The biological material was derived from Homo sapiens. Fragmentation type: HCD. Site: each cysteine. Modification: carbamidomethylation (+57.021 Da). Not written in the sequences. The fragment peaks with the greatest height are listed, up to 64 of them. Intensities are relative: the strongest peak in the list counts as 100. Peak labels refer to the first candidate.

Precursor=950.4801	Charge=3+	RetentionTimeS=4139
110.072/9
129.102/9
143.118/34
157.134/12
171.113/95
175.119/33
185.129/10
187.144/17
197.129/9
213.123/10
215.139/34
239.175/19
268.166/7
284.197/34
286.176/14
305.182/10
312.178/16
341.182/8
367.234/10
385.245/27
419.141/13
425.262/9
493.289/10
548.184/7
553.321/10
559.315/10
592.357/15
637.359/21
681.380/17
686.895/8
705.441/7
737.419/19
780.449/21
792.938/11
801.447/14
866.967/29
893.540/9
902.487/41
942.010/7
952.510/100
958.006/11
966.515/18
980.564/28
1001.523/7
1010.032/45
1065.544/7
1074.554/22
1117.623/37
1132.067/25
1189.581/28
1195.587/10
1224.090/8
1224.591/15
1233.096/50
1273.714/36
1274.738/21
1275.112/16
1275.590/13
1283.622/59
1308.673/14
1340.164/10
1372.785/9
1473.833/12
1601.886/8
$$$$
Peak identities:
* 175.119 = y1 +R
* 312.178 = y2 +H
* 425.262 = y3 +L
* 553.321 = y4 +Q
* 681.380 = y5 +Q
* 780.449 = y6 +V
* 893.540 = y7 +I
* 980.564 = y8 +S
* 1117.623 = y9 +H
* 559.315 = y9^2
* 1273.714 = y11 +GV
* 637.359 = y11^2
* 1372.785 = y12 +V
* 686.895 = y12^2
* 1473.833 = y13 +T
* 737.419 = y13^2
* 1601.886 = y14 +Q
* 801.447 = y14^2
* 866.967 = y15^2 +M
* 902.487 = y16^2 +A
* 966.515 = y17^2 +Q
* 1010.032 = y18^2 +S
* 1074.554 = y19^2 +E
* 1132.067 = y20^2 +D
* 1189.581 = y21^2 +D
* 1233.096 = y22^2 +S
* 1283.622 = y23^2 +T
* 1340.164 = y24^2 +I
* 171.113 = b2 +VA
* 284.197 = b3 +I
* 385.245 = b4 +T
* 792.938 = y14-NH3^2
* 958.006 = y17-NH3^2
* 1001.523 = y18-NH3^2
* 1065.544 = y19-H2O^2
* 1224.090 = y22-H2O^2
* 1224.591 = y22-NH3^2
* 1275.112 = y23-NH3^2
* 367.234 = b4-H2O
* 143.118 = a2
* 157.134 = internal AI-CO
* 185.129 = internal AI
* 187.144 = internal IT-CO
* 197.129 = internal IT-H2O
* 215.139 = internal IT
* 268.166 = internal AIT-H2O
* 286.176 = internal AIT
* 419.141 = internal TSDD
* 110.072 = immonium H
Rank 1: VAITSDDESQAMQTVGVHSIVQQLHR [confident, 99%]
Modifications: none; Calculated monoisotopic mass: 2848.4138 Da; Mass error: +1.7 ppm; Matched intensity: 80%; Bonds covered: 23 of 25; Source protein: Ribosomal protein S6 kinase alpha-3 (RPS6KA3, P51812); Organism: Homo sapiens; Measured neutral mass: 2848.418 Da; Stretches of unproven order: V1-A2, G16-V17